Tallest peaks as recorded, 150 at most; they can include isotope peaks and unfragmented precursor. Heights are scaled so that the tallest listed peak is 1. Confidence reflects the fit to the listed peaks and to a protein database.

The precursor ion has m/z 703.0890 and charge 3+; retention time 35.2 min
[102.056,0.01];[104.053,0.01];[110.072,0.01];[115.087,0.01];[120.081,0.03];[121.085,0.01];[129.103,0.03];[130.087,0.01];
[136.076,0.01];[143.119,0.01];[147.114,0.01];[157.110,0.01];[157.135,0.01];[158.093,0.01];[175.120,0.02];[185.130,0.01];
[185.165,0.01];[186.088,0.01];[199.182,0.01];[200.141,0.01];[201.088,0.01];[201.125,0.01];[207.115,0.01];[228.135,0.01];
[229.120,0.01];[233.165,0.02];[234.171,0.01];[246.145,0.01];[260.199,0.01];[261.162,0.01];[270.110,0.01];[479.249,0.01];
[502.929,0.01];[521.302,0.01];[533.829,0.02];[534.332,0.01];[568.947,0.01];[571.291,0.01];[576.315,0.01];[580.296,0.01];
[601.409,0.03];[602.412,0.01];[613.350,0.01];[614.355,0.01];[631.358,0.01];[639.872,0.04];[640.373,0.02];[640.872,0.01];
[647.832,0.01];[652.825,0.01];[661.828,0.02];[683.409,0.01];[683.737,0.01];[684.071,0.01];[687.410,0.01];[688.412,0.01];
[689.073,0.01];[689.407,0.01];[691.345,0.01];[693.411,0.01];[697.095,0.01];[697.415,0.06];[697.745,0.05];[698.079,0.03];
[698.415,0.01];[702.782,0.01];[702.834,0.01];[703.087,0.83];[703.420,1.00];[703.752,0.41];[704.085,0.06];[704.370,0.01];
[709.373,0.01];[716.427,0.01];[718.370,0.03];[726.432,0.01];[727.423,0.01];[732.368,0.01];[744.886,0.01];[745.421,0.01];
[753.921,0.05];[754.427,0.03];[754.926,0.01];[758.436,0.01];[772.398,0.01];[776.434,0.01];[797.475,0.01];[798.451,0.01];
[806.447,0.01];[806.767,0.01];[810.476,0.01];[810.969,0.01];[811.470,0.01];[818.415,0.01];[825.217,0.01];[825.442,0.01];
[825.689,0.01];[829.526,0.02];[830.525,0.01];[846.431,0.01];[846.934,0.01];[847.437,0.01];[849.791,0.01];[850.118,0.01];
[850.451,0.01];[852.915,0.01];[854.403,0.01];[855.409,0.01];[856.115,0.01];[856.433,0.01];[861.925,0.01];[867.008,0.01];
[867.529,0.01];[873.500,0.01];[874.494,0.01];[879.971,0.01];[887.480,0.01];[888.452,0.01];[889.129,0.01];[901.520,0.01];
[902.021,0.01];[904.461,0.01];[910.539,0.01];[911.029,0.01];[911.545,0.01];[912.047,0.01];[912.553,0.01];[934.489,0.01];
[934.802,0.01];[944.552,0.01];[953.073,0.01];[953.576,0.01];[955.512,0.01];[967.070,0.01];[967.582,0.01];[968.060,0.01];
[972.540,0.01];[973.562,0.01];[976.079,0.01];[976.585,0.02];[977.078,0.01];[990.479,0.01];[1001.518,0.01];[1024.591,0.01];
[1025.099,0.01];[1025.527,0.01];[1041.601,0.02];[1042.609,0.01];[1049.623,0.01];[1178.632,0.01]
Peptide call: RQSQLLALRPDLDIISLR
Match confidence: 0.99
Chemical formula: C92H163N29O27; Calculated mass: 2106.2273 Da; Mass error: +8.5 ppm; Share of listed intensity explained: 81%; Species: Nitratidesulfovibrio vulgaris; Measured neutral mass: 2106.245 Da; Stretches of unproven order: S3-L5, S16-L17
Peak identities: 157.110 is y1-H2O, 158.093 is y1-NH3, 175.120 is y1, 521.302 is y9++, 533.829 is b9++, 534.332 is b9++ 13C, 601.409 is y5, 602.412 is y5 13C, 613.350 is b5, 614.355 is b5 13C, 631.358 is b11-NH3++, 639.872 is b11++, 640.373 is b11++ 13C, 640.872 is b11++ 13C2, 687.410 is b12-H2O++, 697.095 is precursor-H2O+++, 697.415 is precursor-NH3+++, 697.745 is precursor-NH3+++ 13C, 698.079 is precursor-NH3+++ 13C2, 698.415 is precursor-NH3+++ 13C3, 703.087 is precursor+++, 703.420 is precursor+++ 13C, 703.752 is precursor+++ 13C2, 704.085 is precursor+++ 13C3, 716.427 is y6, 726.432 is b6, 745.421 is b13-NH3++, 753.921 is b13++, 754.427 is b13++ 13C, 754.926 is b13++ 13C2, 797.475 is b7, 810.476 is b14++, 829.526 is y7, 830.525 is y7 13C, 867.008 is b15++, 901.520 is b16-H2O++, 902.021 is b16-H2O++ 13C, 910.539 is b8, 911.545 is b8 13C, 912.047 is y16++, 912.553 is y16++ 13C, 944.552 is y8, 967.070 is b17++, 976.079 is y17++, 976.585 is y17++ 13C, 977.078 is y17++ 13C2, 1024.591 is y9-NH3, 1041.601 is y9, 1042.609 is y9 13C, 1049.623 is b9-NH3

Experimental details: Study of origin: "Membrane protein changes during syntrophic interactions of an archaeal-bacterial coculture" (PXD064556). The study's record names Nitratidesulfovibrio vulgaris str. Hildenborough and Methanococcus maripaludis S2. Recorded for this sample: material: whole cells; medium: CCMA medium, anaerobic, 37 °C; time: stationary phase. The protease here was trypsin. Run on Orbitrap Exploris 480, fragmented with HCD.